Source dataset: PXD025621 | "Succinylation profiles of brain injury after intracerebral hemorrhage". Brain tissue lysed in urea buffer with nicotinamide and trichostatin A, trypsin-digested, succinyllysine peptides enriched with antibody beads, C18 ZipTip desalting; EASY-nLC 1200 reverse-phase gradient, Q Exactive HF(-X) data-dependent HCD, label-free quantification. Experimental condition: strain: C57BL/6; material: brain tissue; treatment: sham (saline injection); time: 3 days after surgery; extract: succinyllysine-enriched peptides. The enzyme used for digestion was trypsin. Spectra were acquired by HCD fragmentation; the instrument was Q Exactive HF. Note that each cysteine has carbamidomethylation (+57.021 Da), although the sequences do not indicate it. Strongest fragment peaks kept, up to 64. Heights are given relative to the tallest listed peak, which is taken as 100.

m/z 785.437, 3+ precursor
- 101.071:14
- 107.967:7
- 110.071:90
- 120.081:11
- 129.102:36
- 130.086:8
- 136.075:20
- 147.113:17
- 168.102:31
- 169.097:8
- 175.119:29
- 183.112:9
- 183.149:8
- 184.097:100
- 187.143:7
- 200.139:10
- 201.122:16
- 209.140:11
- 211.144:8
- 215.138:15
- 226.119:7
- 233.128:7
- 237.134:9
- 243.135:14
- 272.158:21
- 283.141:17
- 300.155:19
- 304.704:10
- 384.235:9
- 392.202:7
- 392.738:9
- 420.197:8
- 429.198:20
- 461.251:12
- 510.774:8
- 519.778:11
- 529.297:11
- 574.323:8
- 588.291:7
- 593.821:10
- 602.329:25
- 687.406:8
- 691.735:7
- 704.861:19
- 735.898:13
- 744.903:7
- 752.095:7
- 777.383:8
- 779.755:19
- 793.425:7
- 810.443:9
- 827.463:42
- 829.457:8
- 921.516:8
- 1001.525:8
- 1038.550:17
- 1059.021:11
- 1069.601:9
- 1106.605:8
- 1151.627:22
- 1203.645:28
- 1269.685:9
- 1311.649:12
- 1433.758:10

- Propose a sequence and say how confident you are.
  - QVRPVTEK[Succinyl]LPANHPLLTGQR: 0.99

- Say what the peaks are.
  a1	101.071
immonium H	110.071
y1	175.119
a2	200.139
internal-LTG	272.158
b3	384.235
y7 2+	392.738
internal-PANH	420.197
y4	461.251
b8-H2O 2+	510.774
b8 2+	519.778
y5	574.323
y11-NH3 2+	593.821
y11 2+	602.329
y6	687.406
precursor-NH3 3+	779.755
b7-NH3	793.425
b7	810.443
y8	921.516
b8	1038.550
y10	1106.605
b9	1151.627
y11	1203.645
b12	1433.758

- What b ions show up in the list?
  b3, b7, b8, b9 and b12.

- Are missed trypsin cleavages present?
  Missed sites: 0.

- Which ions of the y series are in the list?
  y1, y4, y5, y6, y7, y8, y10 and y11.

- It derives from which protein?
  V-type proton ATPase catalytic subunit A (Atp6v1a, P50516), residues 213 to 232.